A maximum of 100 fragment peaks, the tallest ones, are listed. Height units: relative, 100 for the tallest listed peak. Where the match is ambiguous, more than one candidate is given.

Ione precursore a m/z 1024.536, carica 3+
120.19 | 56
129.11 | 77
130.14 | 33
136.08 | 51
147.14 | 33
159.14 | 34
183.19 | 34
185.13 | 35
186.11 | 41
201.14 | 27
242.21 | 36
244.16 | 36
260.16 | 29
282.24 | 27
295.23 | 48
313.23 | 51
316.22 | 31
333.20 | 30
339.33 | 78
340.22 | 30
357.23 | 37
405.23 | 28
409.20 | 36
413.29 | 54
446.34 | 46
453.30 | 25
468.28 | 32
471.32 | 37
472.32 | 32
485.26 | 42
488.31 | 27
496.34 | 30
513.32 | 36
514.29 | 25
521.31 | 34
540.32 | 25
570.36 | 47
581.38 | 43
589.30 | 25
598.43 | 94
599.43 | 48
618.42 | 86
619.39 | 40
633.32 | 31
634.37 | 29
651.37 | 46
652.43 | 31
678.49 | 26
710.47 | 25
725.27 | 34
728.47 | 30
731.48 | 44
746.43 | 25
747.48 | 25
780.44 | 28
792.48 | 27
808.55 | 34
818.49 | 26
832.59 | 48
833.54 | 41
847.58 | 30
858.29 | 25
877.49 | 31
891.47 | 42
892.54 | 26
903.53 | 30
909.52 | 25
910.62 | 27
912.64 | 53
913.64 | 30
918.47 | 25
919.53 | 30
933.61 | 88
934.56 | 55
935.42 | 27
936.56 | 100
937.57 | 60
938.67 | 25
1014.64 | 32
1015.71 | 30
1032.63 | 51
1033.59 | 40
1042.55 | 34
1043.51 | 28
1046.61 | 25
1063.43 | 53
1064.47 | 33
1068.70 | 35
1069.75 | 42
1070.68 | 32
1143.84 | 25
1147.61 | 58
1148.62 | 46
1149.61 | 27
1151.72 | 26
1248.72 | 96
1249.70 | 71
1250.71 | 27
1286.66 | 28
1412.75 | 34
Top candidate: LKENIPIQPSQPSIDYTDVTTIGDWLK
How sure: secure
Alternative assignments: nothing close
Elemental formula: C139H219N33O45; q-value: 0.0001; From protein: receptor protein-tyrosine kinase (A0A913X1D8); Protein positions: 755-781; Stretches of unproven order: L1-K2, E3-N4, P6-I7, P9-T17, G23-D24
What each peak is: 147.14 y1; 260.16 y2; 446.34 y3; 618.42 y5; 731.48 y6; 832.59 y7; 933.61 y8; 1032.63 y9; 1147.61 y10; 1068.70 y19++; 242.21 b2; 485.26 b4; 598.43 b5; 808.55 b7; 936.56 b8; 678.49 b6-NH3; 919.53 b8-NH3; 903.53 b16-H2O++ or y16-H2O++; 912.64 y16++ or b16++; 1248.72 y11 or b11; 136.08 Y immonium; 159.14 W immonium; 599.43 b5 iso1; 619.39 y5 iso1; 934.56 y8 iso1; 937.57 b8 iso1; 1148.62 y10 iso1

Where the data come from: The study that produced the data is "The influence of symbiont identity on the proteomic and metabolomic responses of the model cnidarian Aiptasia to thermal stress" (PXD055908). The sample was taken from Exaiptasia diaphana. The protease used was trypsin. The instrument was Orbitrap Fusion Lumos, and the fragmentation method was HCD. The fragment scans are low resolution (about ±0.5 m/z).